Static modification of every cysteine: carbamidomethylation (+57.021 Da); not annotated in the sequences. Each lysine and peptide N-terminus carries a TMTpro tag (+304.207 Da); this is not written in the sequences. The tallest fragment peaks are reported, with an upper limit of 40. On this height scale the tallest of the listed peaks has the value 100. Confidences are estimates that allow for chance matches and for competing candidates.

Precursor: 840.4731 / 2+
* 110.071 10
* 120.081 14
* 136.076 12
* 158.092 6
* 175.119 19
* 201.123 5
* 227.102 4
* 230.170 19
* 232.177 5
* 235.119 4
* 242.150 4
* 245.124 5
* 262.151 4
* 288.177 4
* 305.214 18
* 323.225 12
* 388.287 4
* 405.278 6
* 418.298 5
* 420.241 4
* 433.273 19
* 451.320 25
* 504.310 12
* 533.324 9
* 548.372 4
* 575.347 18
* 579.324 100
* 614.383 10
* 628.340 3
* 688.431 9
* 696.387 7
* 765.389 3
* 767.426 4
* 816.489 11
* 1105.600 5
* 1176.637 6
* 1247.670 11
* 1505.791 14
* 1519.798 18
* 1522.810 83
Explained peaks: y1 +R (175.119) | y2 +S (262.151) | y5 +GFI (579.324) | y7 +AD (765.389) | y10 +LQV (1105.600) | y11 +A (1176.637) | y12 +A (1247.670) | b1 +Q (433.273) | b2 +A (504.310) | b3 +A (575.347) | b4 +L (688.431) | b5 +Q (816.489) | y1-NH3 (158.092) | y2-NH3 (245.124) | a1 (405.278) | internal IS (201.123) | internal LQ (242.150) | immonium F (120.081) | intact tag (305.214)
What it could be:
- QAALQVADGFISR (very strong)
Elemental formula: C68[13C]7H123N19[15N]2O22; Monoisotopic mass: 1678.9327 Da; Precursor mass error: -0.6 ppm; Matched intensity: 51%; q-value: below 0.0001; Protein match: Macrophage-capping protein (Capg, P24452); Position in protein: 311-323; Residues whose order the peaks leave open: A7-D8, G9-I11

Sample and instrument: The material is from Mus musculus. Experimental condition: material: chondrocytes; extract: total protein (unenriched); fraction: 06. Enzyme: trypsin. The measurements were made on Orbitrap Fusion Lumos.